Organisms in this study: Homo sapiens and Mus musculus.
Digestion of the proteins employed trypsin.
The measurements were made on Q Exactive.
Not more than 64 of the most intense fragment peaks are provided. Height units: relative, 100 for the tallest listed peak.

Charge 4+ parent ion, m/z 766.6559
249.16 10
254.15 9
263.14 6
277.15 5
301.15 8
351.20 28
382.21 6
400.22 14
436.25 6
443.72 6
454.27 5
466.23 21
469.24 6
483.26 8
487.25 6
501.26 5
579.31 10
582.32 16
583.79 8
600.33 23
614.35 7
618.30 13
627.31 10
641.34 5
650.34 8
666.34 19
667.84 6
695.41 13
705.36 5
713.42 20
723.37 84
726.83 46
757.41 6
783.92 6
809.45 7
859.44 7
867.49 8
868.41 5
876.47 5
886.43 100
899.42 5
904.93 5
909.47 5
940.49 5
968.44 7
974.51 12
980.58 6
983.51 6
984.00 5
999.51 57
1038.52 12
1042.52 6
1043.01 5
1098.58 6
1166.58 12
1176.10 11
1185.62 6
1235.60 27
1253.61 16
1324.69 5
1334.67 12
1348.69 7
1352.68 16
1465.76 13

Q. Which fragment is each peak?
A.
  351.20 y3 +FGK
  466.23 y4 +D
  579.31 y5 +I
  666.34 y6 +S
  723.37 y7 +G
  886.43 y8 +Y
  443.72 y8(2+)
  999.51 y9 +I
  1098.58 y10 +V
  1185.62 y11 +S
  1042.52 y18(2+)
  1176.10 y21(2+) +PGI
  400.22 b4
  487.25 b5 +S
  600.33 b6 +I
  713.42 b7 +I
  867.49 b9 +PG
  980.58 b10 +I
  983.51 b18(2+)
  705.36 y7-H2O
  254.15 b3-H2O
  382.21 b4-H2O
  469.24 b5-H2O
  582.32 b6-H2O
  695.41 b7-H2O
  974.51 b18-H2O(2+)
  1348.69 b25-NH3(2+)
  249.16 internal-IY-CO
  277.15 internal-IY
  301.15 internal-TAQ

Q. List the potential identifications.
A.
- VTAQSIIPGILERDQEQSVIYGSIDFGK (99%)